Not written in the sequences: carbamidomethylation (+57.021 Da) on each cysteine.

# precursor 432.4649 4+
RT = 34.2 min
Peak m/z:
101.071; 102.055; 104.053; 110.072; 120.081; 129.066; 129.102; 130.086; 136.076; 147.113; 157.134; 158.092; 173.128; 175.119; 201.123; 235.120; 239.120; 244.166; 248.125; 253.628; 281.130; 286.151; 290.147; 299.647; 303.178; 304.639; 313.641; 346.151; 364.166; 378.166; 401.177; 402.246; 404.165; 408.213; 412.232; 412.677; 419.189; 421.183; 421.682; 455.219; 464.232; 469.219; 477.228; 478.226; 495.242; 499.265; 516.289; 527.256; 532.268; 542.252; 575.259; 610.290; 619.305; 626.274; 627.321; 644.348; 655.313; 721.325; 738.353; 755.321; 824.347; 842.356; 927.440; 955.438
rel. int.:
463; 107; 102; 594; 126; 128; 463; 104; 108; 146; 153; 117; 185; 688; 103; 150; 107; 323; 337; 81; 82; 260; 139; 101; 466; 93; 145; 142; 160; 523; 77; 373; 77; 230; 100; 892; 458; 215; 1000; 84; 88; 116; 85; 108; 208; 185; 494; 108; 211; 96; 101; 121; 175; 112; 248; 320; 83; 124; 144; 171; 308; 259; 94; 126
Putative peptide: RNHSMESLQQNVQR
Posterior probability: 99%
Theoretical neutral mass: 1725.8329 Da | Share of listed intensity explained: 67% | Measured neutral mass: 1725.830 Da | Order not shown by the fragments: R1-H3
Fragment matches:
y1 +R 175.119
y2 +Q 303.178
y3 +V 402.246
y4 +N 516.289
y5 +Q 644.348
b3 +RNH 408.213
b4 +S 495.242
b4++ 248.125
b5++ +M 313.641
b6 +E 755.321
b6++ 378.166
b7 +S 842.356
b7++ 421.682
b8 +L 955.438
b8++ 478.226
b9++ +Q 542.252
y1-NH3 158.092
y2-NH3 286.151
y4-NH3 499.265
y5-NH3 627.321
b4-H2O 477.228
b4-H2O++ 239.120
b5-H2O++ 304.639
b7-H2O 824.347
b7-H2O++ 412.677
b8-H2O++ 469.219
a8 927.440
internal-SL-CO 173.128
internal-SL 201.123
immonium Q 101.071
immonium E 102.055
immonium M 104.053
immonium H 110.072

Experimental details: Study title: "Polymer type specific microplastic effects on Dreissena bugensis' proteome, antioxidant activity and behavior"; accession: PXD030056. The sample originates from Dreissena rostriformis bugensis. The sample: material: digestive gland. The proteins were cleaved with trypsin. What were the spectra measured on? Q Exactive HF-X.